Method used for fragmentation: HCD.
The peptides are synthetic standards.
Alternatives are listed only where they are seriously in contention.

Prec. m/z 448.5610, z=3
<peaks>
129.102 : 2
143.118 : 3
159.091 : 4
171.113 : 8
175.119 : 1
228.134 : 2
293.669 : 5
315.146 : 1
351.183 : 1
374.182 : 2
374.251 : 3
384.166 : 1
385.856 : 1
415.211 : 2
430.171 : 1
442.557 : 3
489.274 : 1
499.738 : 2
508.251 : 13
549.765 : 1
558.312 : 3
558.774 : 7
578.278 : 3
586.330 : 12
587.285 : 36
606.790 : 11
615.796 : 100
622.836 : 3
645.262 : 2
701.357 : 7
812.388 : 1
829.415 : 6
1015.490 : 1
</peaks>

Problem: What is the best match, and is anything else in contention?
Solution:
1) LGGTWQDPDKAR, probability 0.99

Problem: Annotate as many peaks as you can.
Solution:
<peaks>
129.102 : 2 unknown
143.118 : 3 a2
159.091 : 4 immonium W
171.113 : 8 b2
175.119 : 1 y1
228.134 : 2 b3
293.669 : 5 y5(2+)
315.146 : 1 internal-WQ
351.183 : 1 y6(2+)
374.182 : 2 unknown
374.251 : 3 y3
384.166 : 1 unknown
385.856 : 1 unknown
415.211 : 2 y7(2+)
430.171 : 1 internal-WQD
442.557 : 3 prec-18(3+)
489.274 : 1 y4
499.738 : 2 y8-17(2+)
508.251 : 13 y8(2+)
549.765 : 1 b10(2+)
558.312 : 3 unknown
558.774 : 7 y9(2+)
578.278 : 3 y10-18(2+)
586.330 : 12 y5
587.285 : 36 y10(2+)
606.790 : 11 y11-18(2+)
615.796 : 100 y11(2+)
622.836 : 3 unknown
645.262 : 2 unknown
701.357 : 7 y6
812.388 : 1 y7-17
829.415 : 6 y7
1015.490 : 1 y8
</peaks>

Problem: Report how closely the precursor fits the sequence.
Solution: With a calculated m/z of 448.5616, the error comes to -1.3 ppm.

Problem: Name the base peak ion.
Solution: That peak, m/z 615.796, is y11(2+): the last 11 residues (GGTWQDPDKAR), charge 2+.

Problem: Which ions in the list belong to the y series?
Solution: y1, y3, y4, y5, y6, y7, y8, y9, y10 and y11.

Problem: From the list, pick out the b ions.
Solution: b2, b3 and b10.